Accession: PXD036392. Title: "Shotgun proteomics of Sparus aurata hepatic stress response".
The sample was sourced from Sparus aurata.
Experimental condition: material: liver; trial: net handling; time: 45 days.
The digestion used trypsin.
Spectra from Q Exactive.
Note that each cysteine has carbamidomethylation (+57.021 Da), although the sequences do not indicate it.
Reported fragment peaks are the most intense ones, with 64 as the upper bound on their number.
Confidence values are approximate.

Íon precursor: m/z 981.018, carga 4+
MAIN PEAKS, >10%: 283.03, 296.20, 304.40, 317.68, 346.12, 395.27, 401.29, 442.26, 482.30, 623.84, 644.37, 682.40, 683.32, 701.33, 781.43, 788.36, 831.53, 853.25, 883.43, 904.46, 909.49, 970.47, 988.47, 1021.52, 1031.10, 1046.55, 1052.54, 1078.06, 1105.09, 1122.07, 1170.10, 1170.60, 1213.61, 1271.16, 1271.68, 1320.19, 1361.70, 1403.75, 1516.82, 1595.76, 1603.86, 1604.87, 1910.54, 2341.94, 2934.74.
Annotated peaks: 401.29: y3, 644.37: y5, 781.43: y6, 909.49: y7, 1046.55: y8, 1403.75: y11, 1516.82: y12, 1603.86: y13, 1021.52: y17^2+, 1078.06: y18^2+, 1170.10: y20^2+, 1213.61: y21^2+, 701.33: b6, 788.36: b7, 988.47: b9, 683.32: b6-H2O, 883.43: b8-H2O, 970.47: b9-H2O, 296.20: PVV internal, 346.12: CGQ internal, 395.27: PVVV internal, 1170.60: y20^2+ isotope, 1604.87: y13 isotope
ID: ELCGQLSLSPVVVISPSLSGMYSLPFLHQHQDLIR
Est. probability: 90%
Modified residues: only the fixed ones
Molecular formula: C176H282N46O51S2
Monoisotopic mass: 3920.0329 Da
Bond coverage: 15 of 34
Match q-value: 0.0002
Protein: Putative protein-lysine deacylase ABHD14B (ABHD14B, A0A671W9Q2)
Observed mass: 3920.043 Da